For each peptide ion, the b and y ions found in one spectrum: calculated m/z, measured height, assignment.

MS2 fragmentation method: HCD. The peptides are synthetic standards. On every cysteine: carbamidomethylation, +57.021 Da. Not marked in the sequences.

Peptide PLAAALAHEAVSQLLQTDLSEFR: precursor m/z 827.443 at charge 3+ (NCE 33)
175.119 364 y1
211.144 642 b2
226.119 146 y3^2+
282.181 999 b3
322.187 243 y2
353.218 235 b4
473.261 155 b10^2+
522.795 172 b11^2+
538.262 368 y4
566.311 121 b12^2+
651.346 393 y5
766.373 403 y6
867.421 683 y7
868.447 355 y15^2+
945.515 148 b10
995.479 905 y8
1044.584 238 b11
1108.563 579 y9
1131.616 168 b12
1221.647 240 y10

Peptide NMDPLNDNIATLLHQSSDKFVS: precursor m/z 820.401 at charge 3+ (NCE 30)
106.050 8 y1
205.118 77 y2
246.091 999 b2
352.187 33 y3
361.118 563 b3
458.170 46 b4
480.282 91 y4
517.749 51 y9^2+
595.309 24 y5
681.357 56 y12^2+
682.341 54 y6
716.875 93 y13^2+
769.373 110 y7
773.417 43 y14^2+
830.439 73 y15^2+
887.952 88 y16^2+
897.431 76 y8
944.974 235 y17^2+
1001.516 93 y18^2+
1034.490 186 y9
1050.042 606 y19^2+
1107.556 178 y20^2+
1147.574 106 y10
1260.658 70 y11
1361.706 79 y12
1432.743 142 y13
1659.870 24 y15

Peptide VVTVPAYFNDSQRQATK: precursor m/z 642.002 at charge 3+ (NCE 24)
147.113 9 y1
199.144 173 b2
248.160 6 y2
300.192 100 b3
319.198 2 y3
399.260 27 b4
409.728 4 y7^2+
524.263 2 y9^2+
597.797 6 y10^2+
679.328 21 y11^2+
714.847 17 y12^2+
763.373 999 y13^2+
812.908 88 y14^2+
818.448 11 y7
863.431 655 y15^2+
912.966 39 y16^2+
1047.518 3 y9
1194.586 3 y10
1525.739 4 y13

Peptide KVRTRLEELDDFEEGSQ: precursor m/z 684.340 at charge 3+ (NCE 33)
147.076 999 y1
228.171 8 b2
234.108 282 y2
291.130 69 y3
384.272 13 b3
420.173 18 y4
442.277 26 b7^2+
506.799 50 b8^2+
563.341 35 b9^2+
620.854 280 b10^2+
678.367 727 b11^2+
751.902 220 b12^2+
816.423 527 b13^2+
880.944 281 b14^2+
909.455 220 b15^2+
952.971 90 b16^2+

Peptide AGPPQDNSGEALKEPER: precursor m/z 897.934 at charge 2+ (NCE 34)
129.066 6 b2
175.119 95 y1
226.119 96 b3
323.171 80 b4
401.214 345 y3
451.230 9 b5
530.257 130 y4
658.352 90 y5
672.823 12 y12^2+
736.852 36 y13^2+
771.436 68 y6
785.379 222 y14^2+
833.905 999 y15^2+
842.473 103 y7
862.416 59 y16^2+
971.516 30 y8
1028.537 108 y9
1115.569 108 y10
1137.517 35 b12
1229.612 182 y11
1344.639 142 y12
1394.655 23 b14
1472.698 55 y13
1569.750 276 y14

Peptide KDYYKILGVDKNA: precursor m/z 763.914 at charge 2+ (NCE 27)
244.129 572 b2
332.193 340 y3
407.193 554 b3
447.220 320 y4
570.256 193 b4
598.322 391 b10^2+
603.310 380 y6
662.369 715 b11^2+
698.351 216 b5
699.867 181 y12^2+
716.394 432 y7
719.390 999 b12^2+
811.435 329 b6
924.519 304 b7
957.573 145 y9
1080.609 359 b9
1195.636 289 b10

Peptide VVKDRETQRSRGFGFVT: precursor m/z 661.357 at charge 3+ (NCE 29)
120.066 472 y1
199.144 125 b2
219.134 138 y2
442.266 176 b4
556.812 125 b9^2+
577.807 67 y10^2+
628.331 999 y11^2+
692.852 61 y12^2+
727.410 190 b6
770.903 292 y13^2+
828.416 56 y14^2+
882.469 239 b15^2+
892.464 68 y15^2+

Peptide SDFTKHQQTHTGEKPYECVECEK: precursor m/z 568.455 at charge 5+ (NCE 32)
147.113 586 y1
203.066 798 b2
276.155 117 y2
332.652 49 y5^2+
350.135 66 b3
404.191 55 b10^3+
412.667 90 y6^2+
436.186 385 y3
451.182 60 b4
537.254 199 b9^2+
565.229 999 y4
589.255 218 y14^3+
605.784 200 b10^2+
607.247 225 y9^2+
622.938 85 y15^3+
629.299 130 b16^3+
656.307 392 b11^2+
664.297 542 y5
672.313 209 b17^3+
708.310 187 y17^3+
725.657 148 b18^3+
749.339 227 b13^2+
753.997 559 y18^3+
764.326 239 y12^2+
796.695 143 y19^3+
813.387 128 b14^2+
814.850 311 y13^2+
824.328 478 y6
953.370 232 y7
1213.486 196 y9